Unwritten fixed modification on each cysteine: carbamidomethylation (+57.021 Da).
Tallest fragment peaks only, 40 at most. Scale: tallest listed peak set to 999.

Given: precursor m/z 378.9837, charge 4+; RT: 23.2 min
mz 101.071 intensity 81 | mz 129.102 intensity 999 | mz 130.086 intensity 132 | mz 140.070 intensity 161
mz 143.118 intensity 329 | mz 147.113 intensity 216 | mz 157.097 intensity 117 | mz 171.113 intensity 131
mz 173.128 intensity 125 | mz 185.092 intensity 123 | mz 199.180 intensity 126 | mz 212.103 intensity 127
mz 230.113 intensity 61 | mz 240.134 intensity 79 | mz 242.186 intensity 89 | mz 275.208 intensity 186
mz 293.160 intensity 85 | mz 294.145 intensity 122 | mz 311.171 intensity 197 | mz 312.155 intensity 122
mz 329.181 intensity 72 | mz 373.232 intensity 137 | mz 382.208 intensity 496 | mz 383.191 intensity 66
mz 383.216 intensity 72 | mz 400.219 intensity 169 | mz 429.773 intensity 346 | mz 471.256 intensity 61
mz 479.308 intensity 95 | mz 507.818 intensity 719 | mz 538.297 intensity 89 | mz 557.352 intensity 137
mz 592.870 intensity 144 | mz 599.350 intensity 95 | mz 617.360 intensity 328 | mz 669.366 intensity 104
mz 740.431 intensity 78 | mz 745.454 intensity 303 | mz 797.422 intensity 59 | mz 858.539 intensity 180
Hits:
1. QTVAVGVIKNVEKK (0.99)
Modifications: none
Formula: C67H121N19O20
Precursor error: +1.4 ppm
Source protein: Elongation factor 1-alpha 2 (EEF1A2, Q05639)
Protein positions: 431-444
Protein's organism: Homo sapiens
Observed mass: 1511.906 Da
Order not shown by the fragments: Q1-T2, N10-E12
Fragment assignments: a1 at 101.071, y1-H2O at 129.102, y1-NH3 at 130.086, internal VA-CO at 143.118, y1 at 147.113, internal VG at 157.097, internal VA at 171.113, b2-H2O at 212.103, b2 at 230.113, internal IK at 242.186, y2 at 275.208, b3-H2O at 311.171, b3-NH3 at 312.155, b3 at 329.181, y6++ at 373.232, b4-H2O at 382.208, b4-NH3 at 383.191, b4 at 400.219, y7++ at 429.773, internal KNVE at 471.256, y8++ at 479.308, y9++ at 507.818, b6-H2O at 538.297, y10++ at 557.352, y11++ at 592.870, y5-H2O at 599.350, y5 at 617.360, y6 at 745.454, y7 at 858.539

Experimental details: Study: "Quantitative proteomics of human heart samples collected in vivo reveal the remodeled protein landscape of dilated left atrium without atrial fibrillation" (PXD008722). The sample under study is from Homo sapiens. Tissue homogenized, TCA precipitated, reduced/alkylated, Lys-C/trypsin in-solution digest, C18 SepPak desalting, high-pH reversed-phase prefractionation into 12 fractions; nano-LC C18 1 h gradient, Q Exactive HF, positive ESI, data-dependent Top12 HCD. Conditions of this sample: material: right atrium biopsy; clinical group: mitral valve regurgitation; fraction: 5. Proteins were proteolysed with trypsin. MS2 fragmentation method: HCD.